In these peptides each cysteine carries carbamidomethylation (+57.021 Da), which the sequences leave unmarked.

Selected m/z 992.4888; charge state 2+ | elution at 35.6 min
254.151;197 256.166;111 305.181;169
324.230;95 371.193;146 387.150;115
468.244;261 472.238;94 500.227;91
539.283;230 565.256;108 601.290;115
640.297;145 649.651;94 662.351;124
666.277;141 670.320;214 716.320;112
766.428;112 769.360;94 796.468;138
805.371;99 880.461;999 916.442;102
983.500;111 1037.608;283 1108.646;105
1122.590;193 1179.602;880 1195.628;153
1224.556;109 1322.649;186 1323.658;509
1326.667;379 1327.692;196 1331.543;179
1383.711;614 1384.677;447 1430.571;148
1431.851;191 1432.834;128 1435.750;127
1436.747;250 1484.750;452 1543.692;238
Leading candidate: AALDETGFGELPIMAYSAK
P(correct): 99%
Molecular formula: C89H138N20O29S; Precursor error: -1.5 ppm; Cleavages seen: 12 of 18; Species: Myxococcus xanthus; Residues whose order the peaks leave open: A1-L3, E10-L11, P12-I13, S17-K19
Fragment annotation:
254.151;197[?] 256.166;111[b3] 305.181;169[y3]
324.230;95[internal LPI] 371.193;146[b4] 387.150;115[?]
468.244;261[y4] 472.238;94[a5] 500.227;91[b5]
539.283;230[y5] 565.256;108[?] 601.290;115[b6]
640.297;145[b7-18] 649.651;94[?] 662.351;124[?]
666.277;141[?] 670.320;214[y6] 716.320;112[?]
766.428;112[?] 769.360;94[?] 796.468;138[?]
805.371;99[b8] 880.461;999[y8] 916.442;102[?]
983.500;111[p-18^2] 1037.608;283[?] 1108.646;105[?]
1122.590;193[y10] 1179.602;880[y11] 1195.628;153[?]
1224.556;109[?] 1322.649;186[?] 1323.658;509[?]
1326.667;379[y12] 1327.692;196[?] 1331.543;179[?]
1383.711;614[y13] 1384.677;447[?] 1430.571;148[?]
1431.851;191[?] 1432.834;128[?] 1435.750;127[?]
1436.747;250[?] 1484.750;452[y14] 1543.692;238[?]

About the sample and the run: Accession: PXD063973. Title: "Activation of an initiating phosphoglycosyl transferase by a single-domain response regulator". This one is from Myxococcus xanthus DK 1622. Recorded for this sample: strain: DK1622 background; material: cells. Digested with trypsin. Acquisition details: instrument Orbitrap Exploris 480, fragmentation HCD.